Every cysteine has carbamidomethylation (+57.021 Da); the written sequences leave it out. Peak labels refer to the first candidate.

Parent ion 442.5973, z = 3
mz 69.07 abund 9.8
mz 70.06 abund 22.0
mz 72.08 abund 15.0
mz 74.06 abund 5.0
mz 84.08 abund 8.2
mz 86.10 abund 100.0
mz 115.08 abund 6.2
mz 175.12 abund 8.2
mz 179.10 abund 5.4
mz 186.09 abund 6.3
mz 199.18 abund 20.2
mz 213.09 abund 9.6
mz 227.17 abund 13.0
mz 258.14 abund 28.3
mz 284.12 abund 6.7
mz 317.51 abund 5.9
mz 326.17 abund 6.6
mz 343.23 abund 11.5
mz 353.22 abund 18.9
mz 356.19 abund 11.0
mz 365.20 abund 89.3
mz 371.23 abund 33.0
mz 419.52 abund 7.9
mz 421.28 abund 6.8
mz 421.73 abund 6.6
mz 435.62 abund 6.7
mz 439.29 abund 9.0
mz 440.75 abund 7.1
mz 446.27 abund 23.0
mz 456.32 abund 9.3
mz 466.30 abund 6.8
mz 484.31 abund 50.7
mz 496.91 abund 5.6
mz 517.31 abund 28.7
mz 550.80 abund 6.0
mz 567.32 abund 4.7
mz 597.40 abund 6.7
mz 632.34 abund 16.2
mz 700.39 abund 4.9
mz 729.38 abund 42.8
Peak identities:
175.12	y1 +R
446.27	y4 +GTI
517.31	y5 +A
632.34	y6 +D
729.38	y7 +P
365.20	y7 2+
421.73	y8 2+ +I
227.17	b2 +LI
371.23	b4 +SG
484.31	b5 +L
597.40	b6 +I
356.19	y7-H2O 2+
353.22	b4-H2O
466.30	b5-H2O
199.18	a2
456.32	a5
213.09	internal-PD
284.12	internal-PDA
70.06	immonium P
86.10	immonium L/I
ID: LISGLIPDAGTIR (very high, 99%)
Modified residues: none | Calculated monoisotopic mass: 1324.7715 Da | Bond coverage: 8 of 12 | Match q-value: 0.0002 | Neutral mass: 1324.770 Da | Residues whose order the peaks leave open: S3-G4, G10-I12

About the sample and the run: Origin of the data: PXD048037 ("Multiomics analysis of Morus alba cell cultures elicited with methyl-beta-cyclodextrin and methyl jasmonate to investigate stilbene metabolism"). Organism of origin: Morus alba. Conditions of this sample: material: suspension culture cells; extract: total protein, phenol extraction, tryptic digest. Digested with trypsin. The mass spectrometer used was 6550 iFunnel Q-TOF LC/MS, with CID as the fragmentation method.